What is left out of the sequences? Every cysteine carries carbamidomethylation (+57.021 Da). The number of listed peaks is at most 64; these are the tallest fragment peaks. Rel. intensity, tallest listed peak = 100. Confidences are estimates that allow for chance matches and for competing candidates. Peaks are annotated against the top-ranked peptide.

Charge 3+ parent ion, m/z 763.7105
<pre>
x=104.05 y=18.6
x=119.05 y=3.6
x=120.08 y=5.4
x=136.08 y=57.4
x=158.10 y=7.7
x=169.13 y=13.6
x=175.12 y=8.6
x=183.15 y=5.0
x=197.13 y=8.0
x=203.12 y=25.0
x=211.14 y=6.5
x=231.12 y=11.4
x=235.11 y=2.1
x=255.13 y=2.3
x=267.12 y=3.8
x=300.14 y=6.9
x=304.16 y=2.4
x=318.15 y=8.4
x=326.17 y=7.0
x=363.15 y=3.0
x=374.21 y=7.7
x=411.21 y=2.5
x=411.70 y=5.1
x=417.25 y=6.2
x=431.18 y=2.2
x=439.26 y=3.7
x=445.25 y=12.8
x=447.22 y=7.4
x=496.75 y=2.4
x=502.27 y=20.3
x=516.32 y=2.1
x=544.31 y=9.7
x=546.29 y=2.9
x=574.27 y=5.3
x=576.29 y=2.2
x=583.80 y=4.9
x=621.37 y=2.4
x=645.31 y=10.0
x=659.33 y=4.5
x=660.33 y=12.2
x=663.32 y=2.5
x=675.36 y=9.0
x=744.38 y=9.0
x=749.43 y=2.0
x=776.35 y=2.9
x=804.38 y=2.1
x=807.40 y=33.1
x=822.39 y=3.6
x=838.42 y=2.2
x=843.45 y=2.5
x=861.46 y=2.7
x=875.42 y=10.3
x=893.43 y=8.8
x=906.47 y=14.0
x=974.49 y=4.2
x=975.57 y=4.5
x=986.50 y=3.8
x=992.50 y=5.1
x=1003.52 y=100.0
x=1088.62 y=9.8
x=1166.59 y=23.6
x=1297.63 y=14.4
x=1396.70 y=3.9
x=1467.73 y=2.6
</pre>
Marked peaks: 104.05: immonium M; 120.08: immonium F; 136.08: immonium Y; 169.13: internal-PV-CO; 175.12: y1; 183.15: internal-PL-CO; 197.13: internal-PV; 203.12: a2; 211.14: internal-PL; 231.12: b2; 235.11: internal-YA; 300.14: b3-H2O; 304.16: y2; 318.15: b3; 374.21: internal-PLY; 417.25: y3; 431.18: b4-H2O; 445.25: internal-PLYA; 502.27: y8++; 544.31: internal-PLYAV; 546.29: y4; 583.80: y9++; 659.33: b6; 660.33: y5; 675.36: internal-PLYAVM; 804.38: b7-H2O; 807.40: y6; 822.39: b7; 875.42: b8-H2O; 893.43: b8; 906.47: y7; 974.49: b9-H2O; 992.50: b9; 1003.52: y8; 1166.59: y9; 1297.63: y10; 1396.70: y11; 1467.73: y12
Best hit: MVSMPLYAVMYPVFNELER
Assignment confidence: 99%
Modified residues: none
Precursor mass error: +2.3 ppm
Matched intensity: 82%
Bonds covered: 15 of 18
From protein: Programmed cell death protein 10 (PDCD10, Q9BUL8)
Stretches of unproven order: M1-V2, M4-L6

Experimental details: The sample analysed here came from Homo sapiens. Experimental condition: material: bladder tissue; method: LC-MS/MS, Q Exactive HF. The fragments were produced by HCD.